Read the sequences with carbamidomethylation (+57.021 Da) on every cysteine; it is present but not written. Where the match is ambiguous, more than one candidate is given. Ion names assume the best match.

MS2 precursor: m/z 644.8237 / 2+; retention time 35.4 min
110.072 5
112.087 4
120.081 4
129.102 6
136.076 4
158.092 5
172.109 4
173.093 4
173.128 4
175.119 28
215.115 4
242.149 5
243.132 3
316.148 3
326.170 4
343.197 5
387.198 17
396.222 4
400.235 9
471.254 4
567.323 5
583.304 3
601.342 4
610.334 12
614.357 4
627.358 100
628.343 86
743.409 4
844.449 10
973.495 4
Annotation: y1+ +R (175.119), y3+ +PQ (400.235), y5+ +LT (614.357), y6+ +E (743.409), y7+ +T (844.449), y8+ +E (973.495), b3+ +SDI (316.148), y1-NH3+ (158.092), imm R-NH3 (112.087)
Proposed sequence: SDIETELTPQR [near certain, 99%]
Chemical formula: C53H89N15O22; Mass error: +1.7 ppm; Explained intensity: 20%; From protein: Dual oxidase 1 (DUOX1, Q9NRD9); Precursor neutral mass: 1287.633 Da; Residues whose order the peaks leave open: S1-I3, L7-T8, P9-Q10

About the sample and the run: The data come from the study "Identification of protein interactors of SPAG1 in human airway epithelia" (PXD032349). The sample analysed here came from Homo sapiens. The proteins underwent trypsin digestion. The fragmentation method was HCD, and the measurements were made on Q Exactive HF.